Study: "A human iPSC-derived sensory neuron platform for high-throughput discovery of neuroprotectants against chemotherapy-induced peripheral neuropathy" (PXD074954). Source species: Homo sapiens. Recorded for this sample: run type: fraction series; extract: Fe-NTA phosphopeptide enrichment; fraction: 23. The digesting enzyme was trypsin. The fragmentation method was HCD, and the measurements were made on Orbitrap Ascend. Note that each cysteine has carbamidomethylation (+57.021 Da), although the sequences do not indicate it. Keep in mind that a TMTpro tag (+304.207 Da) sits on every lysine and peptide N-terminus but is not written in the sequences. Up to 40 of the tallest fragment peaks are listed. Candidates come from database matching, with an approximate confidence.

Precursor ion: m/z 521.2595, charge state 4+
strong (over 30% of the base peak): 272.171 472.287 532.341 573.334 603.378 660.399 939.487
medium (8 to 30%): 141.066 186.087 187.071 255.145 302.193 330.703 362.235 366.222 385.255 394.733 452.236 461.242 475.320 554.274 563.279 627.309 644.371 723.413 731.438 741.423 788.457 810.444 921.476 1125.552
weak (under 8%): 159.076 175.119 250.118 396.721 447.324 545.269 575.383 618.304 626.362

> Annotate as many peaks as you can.
175.119 [y1 +R], 272.171 [y2 +P], 385.255 [y3 +L], 472.287 [y4 +S], 573.334 [y5 +T], 644.371 [y6 +A], 741.423 [y7 +P], 362.235 [b1 +G], 475.320 [b2 +L], 532.341 [b3 +G], 603.378 [b4 +A], 660.399 [b5 +G], 731.438 [b6 +A], 788.457 [b7 +G], 255.145 [y2-NH3], 626.362 [y6-H2O], 723.413 [y7-H2O], 810.444 [y8-H3PO4], 939.487 [y9-H3PO4], 1125.552 [y11-H3PO4], 563.279 [y11-H3PO4 2+], 627.309 [y13-H3PO4 2+], 447.324 [a2], 575.383 [a4], 159.076 [internal GE-CO], 186.087 [internal GAG], 187.071 [internal GE]

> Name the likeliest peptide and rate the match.
GLGAGAGAGEES[Phospho]PATSLPR, 99%

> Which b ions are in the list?
b1, b2, b3, b4, b5, b6 and b7.

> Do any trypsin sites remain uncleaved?
No, none.

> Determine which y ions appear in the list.
y1, y2, y3, y4, y5, y6 and y7.